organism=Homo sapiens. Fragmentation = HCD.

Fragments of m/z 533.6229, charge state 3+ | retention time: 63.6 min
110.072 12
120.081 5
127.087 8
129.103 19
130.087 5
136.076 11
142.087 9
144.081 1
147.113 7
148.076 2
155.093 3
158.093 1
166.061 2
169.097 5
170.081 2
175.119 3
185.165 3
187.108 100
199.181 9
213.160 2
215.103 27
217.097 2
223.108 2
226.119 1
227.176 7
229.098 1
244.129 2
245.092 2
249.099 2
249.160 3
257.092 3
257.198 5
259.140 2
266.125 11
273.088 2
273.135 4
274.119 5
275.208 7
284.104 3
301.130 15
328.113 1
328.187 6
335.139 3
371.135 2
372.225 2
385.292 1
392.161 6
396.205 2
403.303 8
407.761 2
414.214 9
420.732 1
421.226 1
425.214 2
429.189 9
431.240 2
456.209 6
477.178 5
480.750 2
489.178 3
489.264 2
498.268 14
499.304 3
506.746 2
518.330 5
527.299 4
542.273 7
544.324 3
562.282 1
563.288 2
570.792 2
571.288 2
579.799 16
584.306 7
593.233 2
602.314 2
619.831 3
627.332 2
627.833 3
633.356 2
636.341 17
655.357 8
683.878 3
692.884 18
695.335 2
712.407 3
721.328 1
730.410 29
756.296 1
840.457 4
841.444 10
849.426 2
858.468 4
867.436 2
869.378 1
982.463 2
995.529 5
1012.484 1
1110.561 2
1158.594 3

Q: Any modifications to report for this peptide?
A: No, there is none to report.

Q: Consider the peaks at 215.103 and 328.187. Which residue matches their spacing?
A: gap=113.084; residue=leucine or isoleucine (L/I); residue mass=113.084

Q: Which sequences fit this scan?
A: DVILYHQPDDKKK
Estimated confidence: 99%
Lower-ranked matches: none found

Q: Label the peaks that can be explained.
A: 147.113 = y1 | 275.208 = y2 | 403.303 = y3 | 518.330 = y4 | 633.356 = y5 | 730.410 = y6 | 858.468 = y7 | 995.529 = y8 | 498.268 = y8(2+) | 1158.594 = y9 | 579.799 = y9(2+) | 636.341 = y10(2+) | 692.884 = y11(2+) | 215.103 = b2 | 328.187 = b3 | 129.103 = y1-18 | 130.087 = y1-17 | 257.198 = y2-18 | 385.292 = y3-18 | 840.457 = y7-18 | 841.444 = y7-17 | 420.732 = y7-18(2+) | 421.226 = y7-17(2+) | 489.264 = y8-18(2+) | 570.792 = y9-18(2+) | 571.288 = y9-17(2+) | 627.332 = y10-18(2+) | 627.833 = y10-17(2+) | 683.878 = y11-18(2+) | 187.108 = a2 | 185.165 = int VI-28 | 199.181 = int IL-28 | 213.160 = int VI | 226.119 = int QP | 227.176 = int IL | 244.129 = int DK | 266.125 = int HQ | 273.135 = int YH-28 | 301.130 = int YH | 328.113 = int PDD | 372.225 = int DKK | 414.214 = int LYH | 429.189 = int YHQ | 456.209 = int PDDK | 527.299 = int ILYH | 542.273 = int LYHQ | 584.306 = int PDDKK | 110.072 = imm. H | 136.076 = imm. Y